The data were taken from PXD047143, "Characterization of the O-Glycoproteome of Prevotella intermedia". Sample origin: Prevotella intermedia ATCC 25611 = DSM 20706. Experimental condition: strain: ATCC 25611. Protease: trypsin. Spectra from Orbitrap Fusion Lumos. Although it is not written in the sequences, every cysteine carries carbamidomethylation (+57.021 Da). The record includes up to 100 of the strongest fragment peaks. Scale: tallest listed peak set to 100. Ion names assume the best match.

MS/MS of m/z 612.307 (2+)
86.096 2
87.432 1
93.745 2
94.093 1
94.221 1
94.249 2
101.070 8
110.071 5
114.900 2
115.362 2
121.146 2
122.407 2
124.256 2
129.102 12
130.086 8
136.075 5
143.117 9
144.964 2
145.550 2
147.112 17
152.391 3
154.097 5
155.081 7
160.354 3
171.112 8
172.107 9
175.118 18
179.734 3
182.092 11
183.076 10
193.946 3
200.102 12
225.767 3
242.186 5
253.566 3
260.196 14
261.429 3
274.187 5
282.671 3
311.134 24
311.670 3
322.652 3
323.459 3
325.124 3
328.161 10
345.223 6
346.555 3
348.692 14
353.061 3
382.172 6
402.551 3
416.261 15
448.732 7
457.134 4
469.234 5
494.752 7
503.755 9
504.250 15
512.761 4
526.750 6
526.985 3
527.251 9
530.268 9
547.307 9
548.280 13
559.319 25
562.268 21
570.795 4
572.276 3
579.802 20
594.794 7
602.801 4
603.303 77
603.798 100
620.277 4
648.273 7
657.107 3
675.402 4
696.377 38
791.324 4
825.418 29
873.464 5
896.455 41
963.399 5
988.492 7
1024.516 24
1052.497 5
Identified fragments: 175.118 is y1 +R, 274.187 is y2 +V, 345.223 is y3 +A, 416.261 is y4 +A, 559.319 is y5 +E(+14.02), 696.377 is y6 +H, 348.692 is y6^2+, 825.418 is y7 +E, 896.455 is y8 +A, 448.732 is y8^2+, 1024.516 is y9 +Q, 512.761 is y9^2+, 548.280 is y10^2+ +A, 200.102 is b2 +QA, 328.161 is b3 +Q, 503.755 is y9-H2O^2+, 504.250 is y9-NH3^2+, 182.092 is b2-H2O, 183.076 is b2-NH3, 311.134 is b3-NH3, 382.172 is b4-NH3, 648.273 is b6-NH3, 791.324 is b7-NH3, 101.070 is a1, 172.107 is a2, 603.303 is precursor-H2O^2+, 603.798 is precursor-NH3^2+, 143.117 is internal AV-CO, 171.112 is internal AV, 110.071 is imm(H)
Candidate: QAQAEHE(+14.02)AAVR, fairly high
Mods: methylation on E7; Molecular formula: C50H82N18O18; Monoisotopic mass: 1222.6054 Da; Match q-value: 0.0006; Measured neutral mass: 1222.599 Da; Order not fixed by the main ion series: none